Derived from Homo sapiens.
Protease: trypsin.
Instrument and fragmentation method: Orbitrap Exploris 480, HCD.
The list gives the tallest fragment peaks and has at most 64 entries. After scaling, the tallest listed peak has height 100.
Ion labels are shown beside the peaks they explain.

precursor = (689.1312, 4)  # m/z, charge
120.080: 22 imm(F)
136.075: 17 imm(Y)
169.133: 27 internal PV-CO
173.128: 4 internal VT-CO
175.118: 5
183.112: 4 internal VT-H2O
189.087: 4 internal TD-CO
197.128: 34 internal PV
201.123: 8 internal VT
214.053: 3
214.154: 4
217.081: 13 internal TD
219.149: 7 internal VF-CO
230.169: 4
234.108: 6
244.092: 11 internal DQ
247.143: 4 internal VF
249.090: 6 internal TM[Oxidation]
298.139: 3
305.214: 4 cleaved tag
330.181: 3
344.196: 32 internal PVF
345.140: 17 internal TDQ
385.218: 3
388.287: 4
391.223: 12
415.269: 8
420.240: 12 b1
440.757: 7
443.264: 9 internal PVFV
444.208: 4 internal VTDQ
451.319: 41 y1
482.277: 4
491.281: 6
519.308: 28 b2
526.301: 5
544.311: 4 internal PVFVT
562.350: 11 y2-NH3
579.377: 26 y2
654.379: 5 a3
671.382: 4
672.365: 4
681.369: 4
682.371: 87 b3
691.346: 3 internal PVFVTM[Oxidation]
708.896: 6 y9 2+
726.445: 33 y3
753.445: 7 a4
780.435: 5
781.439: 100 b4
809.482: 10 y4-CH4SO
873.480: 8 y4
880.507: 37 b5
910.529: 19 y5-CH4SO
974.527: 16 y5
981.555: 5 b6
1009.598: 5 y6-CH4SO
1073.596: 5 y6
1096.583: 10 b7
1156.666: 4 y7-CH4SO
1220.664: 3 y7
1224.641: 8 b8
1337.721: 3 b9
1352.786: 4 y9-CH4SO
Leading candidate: [TMTpro]-DVYVVTDQIPVFVTM[Oxidation]FQK[TMTpro]
Confidence: almost certain, 99%
Next best: n/a
PTMs: a TMTpro tag on the N-terminus, oxidation on M15 and a TMTpro tag on K18
Theoretical neutral mass: 2752.5007 Da
Precursor error: -1.8 ppm
Explained intensity: 89%
Source protein: Transmembrane glycoprotein NMB (GPNMB, Q14956)
Organism: Homo sapiens
Order taken from the database: P10-V11